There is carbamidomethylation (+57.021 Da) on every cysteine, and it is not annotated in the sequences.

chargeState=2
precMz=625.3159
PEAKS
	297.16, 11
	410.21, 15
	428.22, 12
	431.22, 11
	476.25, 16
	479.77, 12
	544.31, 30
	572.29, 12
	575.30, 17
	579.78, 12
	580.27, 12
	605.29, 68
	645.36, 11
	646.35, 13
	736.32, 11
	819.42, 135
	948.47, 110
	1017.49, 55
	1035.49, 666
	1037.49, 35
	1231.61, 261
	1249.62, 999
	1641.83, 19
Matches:
  TLSEK[hydroxyisobutyryl]ETEAR, fairly high, 90%
Mods: hydroxyisobutyrylation on K5; Molecular formula: C51H88N14O22; Calculated monoisotopic mass: 1248.6198 Da; Matched intensity: 82%; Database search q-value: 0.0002; Protein's organism: Mus musculus; Measured neutral mass: 1248.617 Da; Order not shown by the fragments: T1-L2, T7-R10
Peak annotations: 476.25 is y4+, 605.29 is y5+, 819.42 is y6+, 410.21 is y6++, 948.47 is y7+, 1035.49 is y8+, 431.22 is b4+, 1017.49 is y8-H2O+, 1249.62 is parent+

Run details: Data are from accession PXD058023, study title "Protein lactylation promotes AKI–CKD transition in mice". The sample analysed here came from Mus musculus. The study asks whether protein lactylation drives the transition from acute kidney injury to chronic kidney disease in mice. Severe and moderate ischemic AKI models (35 or 25 min bilateral renal ischemia) were compared, and the lactylome of kidney tissue was profiled over time after injury. Sample conditions: material: kidney. Peptides were generated by digestion with trypsin. Tandem mass spectra were obtained on timsTOF Pro. These are deconvoluted peaks, so an ion of higher charge, the precursor included, can appear at its 1+ m/z.